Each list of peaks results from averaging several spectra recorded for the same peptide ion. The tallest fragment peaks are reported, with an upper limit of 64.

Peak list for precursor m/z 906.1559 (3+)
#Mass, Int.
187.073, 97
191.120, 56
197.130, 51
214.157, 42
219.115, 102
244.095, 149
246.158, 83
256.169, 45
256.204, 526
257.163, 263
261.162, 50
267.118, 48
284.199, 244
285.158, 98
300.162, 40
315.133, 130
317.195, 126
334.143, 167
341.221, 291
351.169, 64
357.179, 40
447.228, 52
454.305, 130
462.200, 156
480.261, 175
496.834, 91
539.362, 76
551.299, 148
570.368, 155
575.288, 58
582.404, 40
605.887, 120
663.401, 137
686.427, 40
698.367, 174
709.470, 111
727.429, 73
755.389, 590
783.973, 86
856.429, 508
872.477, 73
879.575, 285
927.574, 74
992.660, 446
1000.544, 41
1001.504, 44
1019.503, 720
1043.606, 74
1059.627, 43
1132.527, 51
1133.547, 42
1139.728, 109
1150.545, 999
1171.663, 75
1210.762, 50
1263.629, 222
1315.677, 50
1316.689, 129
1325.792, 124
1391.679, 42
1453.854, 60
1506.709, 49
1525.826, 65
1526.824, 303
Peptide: (cam)-ILGLKPTVIFADQIMYTGFAYAAR (secure, 98%)
Chemical formula: C128H198N30O33S; Monoisotopic mass: 2715.4458 Da; Matched intensity: 75%; Protein: DNA-directed RNA polymerase subunit beta' (rpoC, P0A8T7); Location: 611-634; Order not shown by the fragments: I1-L2, P6-V8, Y16-T17, A23-R24
Peak identities: y2 246.158 | y3 317.195 | y4 480.261 | y5 551.299 | y6 698.367 | y7 755.389 | y9 1019.503 | y10 1150.545 | y11 1263.629 | y12 1391.679 | y13 1506.709 | b2 284.199 | b3 341.221 | b4 454.305 | b5 582.404 | b8 879.575 | b9 992.660 | b9++ 496.834 | b10 1139.728 | b10++ 570.368 | b11 1210.762 | b11++ 605.887 | b12 1325.792 | b12++ 663.401 | b13 1453.854 | b13++ 727.429 | b14++ 783.973 | y10-H2O 1132.527 | a2 256.204 | internal AD 187.073 | internal FA-CO 191.120 | internal FA 219.115 | internal DQ 244.095 | internal IF 261.162 | internal ADQ 315.133 | internal FAD 334.143 | internal DQI 357.179 | internal IFAD 447.228 | internal FADQ 462.200 | y10-H2O isotope 1133.547

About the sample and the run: Organism of origin: Escherichia coli. Fragmentation mode: HCD.